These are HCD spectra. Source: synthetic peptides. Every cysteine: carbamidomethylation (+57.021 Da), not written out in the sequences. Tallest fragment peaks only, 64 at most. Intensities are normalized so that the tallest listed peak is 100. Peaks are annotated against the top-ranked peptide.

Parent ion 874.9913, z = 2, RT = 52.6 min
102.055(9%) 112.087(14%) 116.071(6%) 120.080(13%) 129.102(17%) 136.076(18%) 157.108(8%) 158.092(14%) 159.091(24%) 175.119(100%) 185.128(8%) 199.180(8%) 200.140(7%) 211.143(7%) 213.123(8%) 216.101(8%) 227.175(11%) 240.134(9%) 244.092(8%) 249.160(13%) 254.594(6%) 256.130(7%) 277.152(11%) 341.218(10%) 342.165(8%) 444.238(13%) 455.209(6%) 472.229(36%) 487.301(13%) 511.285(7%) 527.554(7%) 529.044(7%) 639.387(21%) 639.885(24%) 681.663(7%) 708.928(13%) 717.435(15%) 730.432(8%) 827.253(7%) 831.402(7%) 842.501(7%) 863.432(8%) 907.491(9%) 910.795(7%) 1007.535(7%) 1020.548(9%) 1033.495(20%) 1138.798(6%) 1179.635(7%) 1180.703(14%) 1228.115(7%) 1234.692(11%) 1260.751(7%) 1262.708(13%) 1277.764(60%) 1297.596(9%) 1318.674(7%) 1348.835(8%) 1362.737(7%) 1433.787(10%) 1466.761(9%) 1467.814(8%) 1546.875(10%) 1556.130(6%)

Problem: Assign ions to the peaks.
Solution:
175.119 y1
487.301 y4
842.501 y7
1180.703 y10
1277.764 y11
639.387 y11^2
717.435 y12^2
472.229 b3
907.491 b7
1020.548 b8
1262.708 b10
157.108 y1-H2O
158.092 y1-NH3
1260.751 y11-NH3
708.928 y12-NH3^2
455.209 b3-NH3
444.238 a3
1234.692 a10
185.128 internal AL
199.180 internal LL-CO
211.143 internal PL
227.175 internal LL
102.055 immonium E
112.087 immonium R-NH3
159.091 immonium W
639.885 y11^2 isotope

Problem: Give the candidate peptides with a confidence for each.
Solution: WERPPLQLLEQALR
Confidence in the match: 0.99
Next best: none close

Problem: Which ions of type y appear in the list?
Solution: y1, y4, y7, y10, y11 and y12.